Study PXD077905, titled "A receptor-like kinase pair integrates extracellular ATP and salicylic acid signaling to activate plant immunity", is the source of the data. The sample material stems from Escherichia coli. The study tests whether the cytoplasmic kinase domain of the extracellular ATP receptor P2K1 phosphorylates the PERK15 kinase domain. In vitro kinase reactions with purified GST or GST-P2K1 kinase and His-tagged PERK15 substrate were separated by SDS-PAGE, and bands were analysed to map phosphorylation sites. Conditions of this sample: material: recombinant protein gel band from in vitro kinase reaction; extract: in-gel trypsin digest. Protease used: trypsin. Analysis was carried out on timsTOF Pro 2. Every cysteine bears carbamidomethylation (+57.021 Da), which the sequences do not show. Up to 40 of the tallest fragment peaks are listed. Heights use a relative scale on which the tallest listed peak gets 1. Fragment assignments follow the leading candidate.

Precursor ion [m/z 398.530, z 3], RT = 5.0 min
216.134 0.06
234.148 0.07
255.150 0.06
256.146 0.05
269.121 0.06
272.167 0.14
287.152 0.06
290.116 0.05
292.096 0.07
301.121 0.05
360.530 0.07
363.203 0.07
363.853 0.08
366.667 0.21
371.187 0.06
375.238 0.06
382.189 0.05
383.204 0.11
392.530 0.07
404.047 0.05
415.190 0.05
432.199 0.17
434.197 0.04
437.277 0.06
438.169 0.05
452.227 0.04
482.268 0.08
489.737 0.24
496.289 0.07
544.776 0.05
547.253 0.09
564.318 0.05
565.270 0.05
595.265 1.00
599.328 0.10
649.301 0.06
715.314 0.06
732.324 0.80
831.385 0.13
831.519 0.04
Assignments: 272.167 [y2+ +PR], 432.199 [y3+ +C], 595.265 [y4+ +Y], 732.324 [y5+ +H], 366.667 [y5++], 831.385 [y6+ +V], 489.737 [y7++ +F], 216.134 [b2+ +SK], 363.203 [b3+ +F], 599.328 [b5+ +VH], 255.150 [y2-NH3+], 392.530 [prec-H2O+++], 375.238 [internal KFV]
Hits:
- SKFVHYCPR | 0.90
Chemical formula: C54H80N16O13S
Observed mass: 1192.568 Da
Residues whose order the peaks leave open: S1-K2, P8-R9